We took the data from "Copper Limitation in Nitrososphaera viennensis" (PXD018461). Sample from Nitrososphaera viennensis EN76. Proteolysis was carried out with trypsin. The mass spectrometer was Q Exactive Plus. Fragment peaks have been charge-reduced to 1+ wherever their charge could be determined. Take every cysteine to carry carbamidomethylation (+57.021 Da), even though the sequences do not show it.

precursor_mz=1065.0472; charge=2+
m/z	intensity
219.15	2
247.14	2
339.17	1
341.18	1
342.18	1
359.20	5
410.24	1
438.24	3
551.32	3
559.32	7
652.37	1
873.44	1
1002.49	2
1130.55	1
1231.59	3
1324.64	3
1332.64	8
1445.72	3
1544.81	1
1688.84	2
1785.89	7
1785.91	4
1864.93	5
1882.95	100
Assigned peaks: 219.15 -> a2, 247.14 -> b2, 339.17 -> int(PPGS), 341.18 -> int(PGSV), 342.18 -> y3-NH3, 359.20 -> y3, 438.24 -> int(PPGSV), 551.32 -> int(PPGSVI), 559.32 -> y5, 873.44 -> y8, 1002.49 -> y9, 1130.55 -> y10, 1231.59 -> y11, 1332.64 -> y12, 1445.72 -> y13, 1544.81 -> y14, 1688.84 -> y16, 1785.89 -> y17, 1864.93 -> y18-H2O, 1882.95 -> y18
Suggested sequence: FVPPGSVITTQEQADSLPSR
Estimated probability: 99%
Mods: none
Chemical formula: C93H149N25O32
Share of listed intensity explained: 94%
Bond coverage: 12 of 19
From protein: Carbonate dehydratase (NVIE_017960, A0A060HSC1)
Location: 220-239
Taxon: Nitrososphaera viennensis
Precursor neutral mass: 2128.080 Da